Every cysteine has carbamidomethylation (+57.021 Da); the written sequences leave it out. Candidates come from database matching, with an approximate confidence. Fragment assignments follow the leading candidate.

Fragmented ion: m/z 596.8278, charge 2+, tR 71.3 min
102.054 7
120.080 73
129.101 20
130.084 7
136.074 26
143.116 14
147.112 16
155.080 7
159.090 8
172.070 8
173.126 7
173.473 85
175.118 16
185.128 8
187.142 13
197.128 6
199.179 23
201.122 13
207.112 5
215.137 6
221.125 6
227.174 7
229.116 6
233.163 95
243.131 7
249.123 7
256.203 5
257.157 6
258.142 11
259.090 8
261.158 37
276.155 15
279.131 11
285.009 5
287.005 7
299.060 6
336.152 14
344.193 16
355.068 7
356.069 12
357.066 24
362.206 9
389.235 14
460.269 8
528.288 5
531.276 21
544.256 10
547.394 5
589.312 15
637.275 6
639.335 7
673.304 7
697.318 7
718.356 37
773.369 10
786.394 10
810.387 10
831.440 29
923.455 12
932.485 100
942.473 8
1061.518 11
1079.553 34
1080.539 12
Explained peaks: 147.112 [y1], 276.155 [y2], 389.235 [y3], 460.269 [y4], 589.312 [y5], 718.356 [y6], 831.440 [y7], 932.485 [y8], 1079.553 [y9], 261.158 [b2], 362.206 [b3], 129.101 [y1-H2O], 130.084 [y1-NH3], 258.142 [y2-H2O], 531.276 [y9-H2O²⁺], 344.193 [b3-H2O], 786.394 [b7-H2O], 233.163 [a2], 185.128 [int. AI], 187.142 [int. TL-CO], 197.128 [int. TL-H2O], 215.137 [int. TL], 221.125 [int. FT-CO], 243.131 [int. LE], 249.123 [int. FT], 259.090 [int. EE], 102.054 [imm. E], 120.080 [imm. F]
Putative peptide: IFTLEEAIEK, 99%
PTMs: none | Chemical formula: C55H89N11O18 | Theoretical neutral mass: 1191.6387 Da | Precursor error: +2.0 ppm | Matched intensity: 59% | Bond coverage: 9 of 9 | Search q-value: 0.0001 | From protein: Aldehyde oxidase 1-like protein (ROHU_008137, A0A498MB87) | Position in protein: 477-486 | Organism: Labeo rohita | Observed mass: 1191.641 Da | Residues the ladder does not order: none

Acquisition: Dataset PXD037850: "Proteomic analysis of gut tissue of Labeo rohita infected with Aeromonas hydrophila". In terms of species, the sample is from Labeo rohita. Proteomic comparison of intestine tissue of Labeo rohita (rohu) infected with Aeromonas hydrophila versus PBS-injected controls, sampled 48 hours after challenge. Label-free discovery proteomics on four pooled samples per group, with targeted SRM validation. The sample: material: intestine tissue; treatment: vehicle (PBS injection); time: 48 hours post infection. The digesting enzyme was trypsin. Data were collected with HCD fragmentation on Orbitrap Fusion.